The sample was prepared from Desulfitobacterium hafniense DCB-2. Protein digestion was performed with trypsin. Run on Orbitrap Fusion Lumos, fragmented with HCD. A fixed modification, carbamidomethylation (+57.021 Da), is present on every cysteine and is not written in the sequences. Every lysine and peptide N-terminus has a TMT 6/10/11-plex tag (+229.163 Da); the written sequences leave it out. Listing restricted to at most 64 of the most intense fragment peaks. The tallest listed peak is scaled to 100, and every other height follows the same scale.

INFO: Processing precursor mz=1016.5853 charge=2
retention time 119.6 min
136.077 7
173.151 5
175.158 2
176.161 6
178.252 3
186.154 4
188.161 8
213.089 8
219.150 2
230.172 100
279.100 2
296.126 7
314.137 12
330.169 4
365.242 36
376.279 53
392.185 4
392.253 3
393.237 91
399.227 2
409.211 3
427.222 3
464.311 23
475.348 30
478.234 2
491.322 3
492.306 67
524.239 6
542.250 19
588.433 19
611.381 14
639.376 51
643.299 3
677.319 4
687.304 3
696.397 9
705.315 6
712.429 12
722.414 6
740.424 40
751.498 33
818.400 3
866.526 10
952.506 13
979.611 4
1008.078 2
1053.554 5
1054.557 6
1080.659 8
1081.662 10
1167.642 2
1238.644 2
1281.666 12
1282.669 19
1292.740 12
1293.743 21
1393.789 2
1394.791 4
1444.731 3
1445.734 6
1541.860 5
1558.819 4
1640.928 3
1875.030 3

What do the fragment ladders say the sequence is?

The precursor, m/z 1016.5853 with charge state 2+, has neutral mass 2031.156 Da.

Stepping through the y ions from the C-terminus, beginning from water plus a proton (19.018):
y1 376.279: +357.261 = K(+229.16)
y2 475.348: +99.069 = V
y3 588.433: +113.085 = L/I
y4 751.498: +163.065 = Y
y5 866.526: +115.028 = D
y6 979.611: +113.085 = L/I
y7 1080.659: +101.048 = T
y9 1292.740: +212.081 = a gap that could be D + P
y10 1393.789: +101.049 = T
What is left from the last y ion to MH+: 638.37 = a gap of unknown composition

With a proton (1.007) as the starting point, the b ladder from the N-terminus reads:
b1 393.237: +392.230 = Y with the terminal +229.16
b2 492.306: +99.069 = V
b3 639.376: +147.070 = F
b4 740.424: +101.048 = T
b6 952.506: +212.082 = a gap that could be D + P
b7 1053.554: +101.048 = T
b9 1281.666: +228.112 = a gap that could be D + L/I, or E + V, or M + P
b10 1444.731: +163.065 = Y
Difference between MH+ less water and the last b ion: 569.42 = a gap of unknown composition

So far the sequence reads YVFT<212.082>TLDYLVK, with masses in place of the unread parts. L is written for L/I.

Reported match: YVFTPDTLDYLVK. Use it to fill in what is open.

The gap of 212.082 is PD, calculated 212.080.
Total: 2031.133 Da calculated, 2031.156 Da from the precursor.

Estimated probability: 0.99
Matched peaks:
230.17 tag ion
393.24 b1
492.31 b2
376.28 y1
639.38 b3
740.42 b4
365.24 a1
751.50 y4
475.35 y2
464.31 a2
542.25 int. PDTLD
588.43 y3
611.38 a3
952.51 b6
1292.74 y9
314.14 int. TPD
712.43 a4
1281.67 b9
866.53 y5
1081.66 y7 isotope
1080.66 y7
213.09 int. PD
136.08 imm. Y
296.13 int. TPD-H2O
722.41 b4-H2O
705.32 int. PDTLDY
1054.56 b7 isotope
1053.55 b7
979.61 y6
330.17 int. DTL
392.19 int. LDY
427.22 int. PDTL
1444.73 b10
1008.08 prec-NH3++
1393.79 y10
279.10 int. DY